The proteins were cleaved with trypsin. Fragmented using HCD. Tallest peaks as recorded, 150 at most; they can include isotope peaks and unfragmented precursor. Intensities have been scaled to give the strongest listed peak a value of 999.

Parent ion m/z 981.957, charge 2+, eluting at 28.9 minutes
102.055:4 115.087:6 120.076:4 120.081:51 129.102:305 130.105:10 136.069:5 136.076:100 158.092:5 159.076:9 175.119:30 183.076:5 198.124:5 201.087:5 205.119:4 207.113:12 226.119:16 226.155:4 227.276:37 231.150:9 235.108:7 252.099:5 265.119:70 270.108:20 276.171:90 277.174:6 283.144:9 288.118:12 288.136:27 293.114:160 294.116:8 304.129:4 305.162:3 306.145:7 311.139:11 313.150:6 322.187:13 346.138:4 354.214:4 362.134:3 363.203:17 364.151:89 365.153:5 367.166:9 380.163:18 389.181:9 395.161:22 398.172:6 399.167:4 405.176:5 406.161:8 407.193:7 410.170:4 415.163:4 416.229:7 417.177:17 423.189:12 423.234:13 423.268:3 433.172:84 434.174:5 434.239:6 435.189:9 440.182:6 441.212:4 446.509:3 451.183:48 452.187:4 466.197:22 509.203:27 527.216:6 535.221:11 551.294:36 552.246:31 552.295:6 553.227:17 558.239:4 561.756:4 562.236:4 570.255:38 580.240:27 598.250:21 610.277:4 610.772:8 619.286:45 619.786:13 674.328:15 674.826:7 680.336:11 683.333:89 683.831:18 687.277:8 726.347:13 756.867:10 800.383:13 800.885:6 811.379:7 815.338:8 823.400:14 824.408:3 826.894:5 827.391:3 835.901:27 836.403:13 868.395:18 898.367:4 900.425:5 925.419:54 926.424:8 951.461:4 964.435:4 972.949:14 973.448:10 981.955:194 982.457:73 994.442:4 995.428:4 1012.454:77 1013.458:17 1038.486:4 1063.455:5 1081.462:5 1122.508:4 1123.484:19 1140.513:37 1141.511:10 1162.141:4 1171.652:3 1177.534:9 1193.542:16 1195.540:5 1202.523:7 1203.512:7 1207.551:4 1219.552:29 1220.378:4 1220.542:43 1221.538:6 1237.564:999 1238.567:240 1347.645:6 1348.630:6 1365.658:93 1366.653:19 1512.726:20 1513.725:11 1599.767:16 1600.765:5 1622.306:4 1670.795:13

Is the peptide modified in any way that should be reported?
None to report.

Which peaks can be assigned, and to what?
mz,ion
175.119,y1
322.187,y2
423.234,y3
551.294,y4
680.336,y5
811.379,y6
868.395,y7
925.419,y8
1012.454,y9
1140.513,y10
1237.564,y11
619.286,y11²⁺
1365.658,y12
683.333,y12²⁺
1512.726,y13
756.867,y13²⁺
1599.767,y14
800.383,y14²⁺
1670.795,y15
835.901,y15²⁺
900.425,y16²⁺
293.114,b2
364.151,b3
451.183,b4
598.250,b5
726.347,b6
823.400,b7
951.461,b8
1038.486,b9
158.092,y1-NH3
305.162,y2-NH3
994.442,y9-H2O
995.428,y9-NH3
1122.508,y10-H2O
1123.484,y10-NH3
561.756,y10-H2O²⁺
1219.552,y11-H2O
1220.542,y11-NH3
610.277,y11-H2O²⁺
610.772,y11-NH3²⁺
1347.645,y12-H2O
1348.630,y12-NH3
674.328,y12-H2O²⁺
826.894,y15-H2O²⁺
346.138,b3-H2O
433.172,b4-H2O
580.240,b5-H2O
265.119,a2
423.189,a4
570.255,a5
972.949,precursor-H2O²⁺
981.955,precursor²⁺
159.076,int. AS
183.076,int. EA-H2O
198.124,int. PQ-CO
201.087,int. EA
207.113,int. SF-CO
226.119,int. PQ
226.155,int. KP
235.108,int. SF
270.108,int. EAS-H2O
276.171,int. FK
288.118,int. EAS
288.136,int. ASF-H2O
306.145,int. ASF
313.150,int. PQS
354.214,int. KPQ
363.203,int. SFK
434.239,int. ASFK
435.189,int. EASF
102.055,imm. E
120.081,imm. F
136.076,imm. Y
277.174,int. FK 13C
294.116,b2 13C
365.153,b3 13C
434.174,b4-H2O 13C
452.187,b4 13C
552.295,y4 13C
619.786,y11²⁺ 13C
674.826,y12-H2O²⁺ 13C
683.831,y12²⁺ 13C
800.885,y14²⁺ 13C
824.408,b7 13C
827.391,y15-H2O²⁺ 13C
836.403,y15²⁺ 13C
926.424,y8 13C
973.448,precursor-H2O²⁺ 13C
982.457,precursor²⁺ 13C
1013.458,y9 13C
1141.511,y10 13C
1221.538,y11-NH3 13C
1238.567,y11 13C
1366.653,y12 13C
1513.725,y13 13C
1600.765,y14 13C

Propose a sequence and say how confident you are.
#1 YEASFKPQSGGMEQTFR | 99%